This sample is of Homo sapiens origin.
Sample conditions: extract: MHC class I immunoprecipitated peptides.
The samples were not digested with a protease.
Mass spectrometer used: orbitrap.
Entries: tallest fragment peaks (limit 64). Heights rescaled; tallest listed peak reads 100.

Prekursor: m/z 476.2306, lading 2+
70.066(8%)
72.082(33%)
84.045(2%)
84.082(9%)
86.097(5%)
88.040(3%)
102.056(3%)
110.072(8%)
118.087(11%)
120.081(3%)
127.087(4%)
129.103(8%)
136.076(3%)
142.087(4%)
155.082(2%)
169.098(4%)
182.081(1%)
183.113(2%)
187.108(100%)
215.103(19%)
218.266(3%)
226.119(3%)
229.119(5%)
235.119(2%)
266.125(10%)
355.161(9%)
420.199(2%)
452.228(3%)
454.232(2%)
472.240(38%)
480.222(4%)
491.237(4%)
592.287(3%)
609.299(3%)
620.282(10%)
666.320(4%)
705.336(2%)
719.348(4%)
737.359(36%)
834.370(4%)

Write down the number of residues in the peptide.
It contains 10 residues.

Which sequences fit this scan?
DVAGHPGAEV
Reliability: confident, 99%
Could also be: none

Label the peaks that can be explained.
immonium P 70.066 | immonium V 72.082 | immonium E-18 84.045 | a1 88.040 | immonium E 102.056 | immonium H 110.072 | y1 118.087 | PG-28 internal 127.087 | PG internal 155.082 | a2 187.108 | b2 215.103 | PGA internal 226.119 | y2-18 229.119 | HP internal 235.119 | AGH internal 266.125 | PGAE internal 355.161 | a5 452.228 | y5-18 454.232 | y5 472.240 | b5 480.222 | y6 609.299 | y7 666.320 | b8 705.336 | y8-18 719.348 | y8 737.359 | b9 834.370

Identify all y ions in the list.
y1, y5, y6, y7 and y8.